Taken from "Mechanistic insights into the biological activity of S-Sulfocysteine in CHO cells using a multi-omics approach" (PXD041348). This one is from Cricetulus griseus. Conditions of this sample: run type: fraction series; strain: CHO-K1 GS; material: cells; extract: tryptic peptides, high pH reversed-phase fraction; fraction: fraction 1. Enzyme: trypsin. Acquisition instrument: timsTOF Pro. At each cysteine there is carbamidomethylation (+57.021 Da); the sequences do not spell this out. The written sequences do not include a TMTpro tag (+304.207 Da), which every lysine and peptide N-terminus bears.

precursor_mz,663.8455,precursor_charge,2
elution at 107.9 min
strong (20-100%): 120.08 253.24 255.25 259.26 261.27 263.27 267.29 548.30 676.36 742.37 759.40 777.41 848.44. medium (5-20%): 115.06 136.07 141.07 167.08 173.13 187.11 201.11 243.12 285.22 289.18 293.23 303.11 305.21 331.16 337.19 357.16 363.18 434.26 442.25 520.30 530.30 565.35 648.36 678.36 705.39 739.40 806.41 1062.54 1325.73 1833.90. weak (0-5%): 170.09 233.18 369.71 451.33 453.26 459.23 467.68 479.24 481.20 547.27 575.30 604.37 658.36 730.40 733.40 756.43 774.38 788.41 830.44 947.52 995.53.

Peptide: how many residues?
The peptide is 9 residues long.

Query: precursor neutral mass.
Mass (neutral) 1325.676 Da, computed as (m/z − 1.00728) × 2.

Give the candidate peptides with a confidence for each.
ENQTAVDVF (secure, 99%)

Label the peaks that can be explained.
imm(F)	120.08
intact tag	305.21
b1	434.26
a2	520.30
b2	548.30
a3	648.36
b3	676.36
b4-H2O	759.40
b4	777.41
b5-H2O	830.44
b5	848.44
b6	947.52
b7	1062.54

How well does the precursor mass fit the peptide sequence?
Theoretical m/z = 663.8467, thus error = -1.8 ppm.